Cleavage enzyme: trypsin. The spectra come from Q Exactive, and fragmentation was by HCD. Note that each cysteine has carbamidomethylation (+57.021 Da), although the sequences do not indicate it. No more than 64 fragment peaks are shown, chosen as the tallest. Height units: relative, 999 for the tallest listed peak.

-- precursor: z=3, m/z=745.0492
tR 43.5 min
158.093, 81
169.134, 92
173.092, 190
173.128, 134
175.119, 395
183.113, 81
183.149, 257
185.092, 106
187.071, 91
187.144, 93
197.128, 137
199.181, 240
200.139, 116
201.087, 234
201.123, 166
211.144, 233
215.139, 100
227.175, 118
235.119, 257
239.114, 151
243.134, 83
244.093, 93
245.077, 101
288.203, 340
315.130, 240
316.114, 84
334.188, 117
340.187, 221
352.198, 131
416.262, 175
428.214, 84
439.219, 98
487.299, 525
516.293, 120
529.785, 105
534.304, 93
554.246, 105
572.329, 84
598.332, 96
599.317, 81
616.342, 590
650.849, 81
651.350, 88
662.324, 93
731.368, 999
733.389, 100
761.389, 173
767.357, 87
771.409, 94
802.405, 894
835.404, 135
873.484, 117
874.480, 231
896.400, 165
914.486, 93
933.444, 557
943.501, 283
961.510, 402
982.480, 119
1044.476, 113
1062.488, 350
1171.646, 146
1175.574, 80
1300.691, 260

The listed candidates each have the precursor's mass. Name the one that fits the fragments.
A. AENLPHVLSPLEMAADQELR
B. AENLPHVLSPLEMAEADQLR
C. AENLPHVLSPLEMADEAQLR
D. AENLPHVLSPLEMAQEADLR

The peptide is AENLPHVLSPLEMADEAQLR (C). The matched b and y ions number 18 for A, 19 for B, 21 for C and 18 for D.

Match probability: 0.99
Assignments:
* 731.368 = y(6)
* 802.405 = y(7)
* 616.342 = y(5)
* 933.444 = y(8)
* 487.299 = y(4)
* 961.510 = b(9)
* 175.119 = y(1)
* 1062.488 = y(9)
* 288.203 = y(2)
* 943.501 = b(9)-H2O
* 1300.691 = b(12)
* 235.119 = internal PH
* 183.149 = internal LP-CO
* 315.130 = b(3)
* 201.087 = b(2)
* 211.144 = internal LP
* 874.480 = b(8)
* 340.187 = internal PLE
* 173.092 = a(2)
* 416.262 = y(3)
* 761.389 = b(7)
* 201.123 = internal LS
* 1171.646 = b(11)
* 173.128 = internal LS-CO
* 334.188 = internal PHV
* 1044.476 = y(9)-H2O
* 185.092 = internal SP
* 529.785 = b(10)++
* 245.077 = internal DE
* 215.139 = internal LE-CO
* 598.332 = y(5)-H2O
* 662.324 = b(6)
* 244.093 = internal EN
* 534.304 = internal PHVLS
* 187.071 = internal AD
* 651.350 = b(12)++ M+1
* 428.214 = b(4)
* 316.114 = internal ADE
* 243.134 = internal LE
* 183.113 = internal LS-H2O
* 158.093 = y(1)-NH3
* 599.317 = y(5)-NH3
* 650.849 = b(12)++
* 1175.574 = y(10)